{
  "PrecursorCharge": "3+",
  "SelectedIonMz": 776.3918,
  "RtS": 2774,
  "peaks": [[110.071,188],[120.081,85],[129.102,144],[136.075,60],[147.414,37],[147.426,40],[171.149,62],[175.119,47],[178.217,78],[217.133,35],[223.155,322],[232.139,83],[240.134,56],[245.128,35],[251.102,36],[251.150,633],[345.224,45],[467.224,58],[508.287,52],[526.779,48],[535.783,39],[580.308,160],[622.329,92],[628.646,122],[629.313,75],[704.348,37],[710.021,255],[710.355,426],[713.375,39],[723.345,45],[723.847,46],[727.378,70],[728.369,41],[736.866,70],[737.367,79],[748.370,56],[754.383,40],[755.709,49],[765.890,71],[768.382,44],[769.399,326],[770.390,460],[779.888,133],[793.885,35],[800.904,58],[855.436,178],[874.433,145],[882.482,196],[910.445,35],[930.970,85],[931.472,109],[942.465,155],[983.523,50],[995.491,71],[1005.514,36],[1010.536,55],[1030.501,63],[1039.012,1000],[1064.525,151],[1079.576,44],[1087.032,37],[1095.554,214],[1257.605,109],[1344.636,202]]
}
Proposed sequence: HLSEIFQKSC(+57.02)SQIFNYLGR, 99%
Monoisotopic mass: 2326.1528 Da; Backbone bonds with an ion: 17 of 18
Marked peaks:
- 175.119: y1
- 232.139: y2
- 345.224: y3
- 508.287: y4
- 622.329: y5
- 769.399: y6
- 882.482: y7
- 1010.536: y8
- 1257.605: y10
- 1344.636: y11
- 736.866: y12²⁺
- 800.904: y13²⁺
- 874.433: y14²⁺
- 930.970: y15²⁺
- 995.491: y16²⁺
- 1039.012: y17²⁺
- 1095.554: y18²⁺
- 251.150: b2
- 467.224: b4
- 580.308: b5
- 727.378: b6
- 855.436: b7
- 983.523: b8
- 535.783: b9²⁺
- 723.345: b12²⁺
- 779.888: b13²⁺
- 910.445: b15²⁺
- 1030.501: y17-NH3²⁺
- 1087.032: y18-NH3²⁺
- 526.779: b9-H2O²⁺
- 223.155: a2
- 770.390: precursor-H2O³⁺
- 110.071: imm. H
- 120.081: imm. F
- 136.075: imm. Y
- 723.847: b12²⁺ iso1
- 737.367: y12²⁺ iso1
- 931.472: y15²⁺ iso1

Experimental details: The fragments were produced by HCD. These are synthetic peptides, not a digest.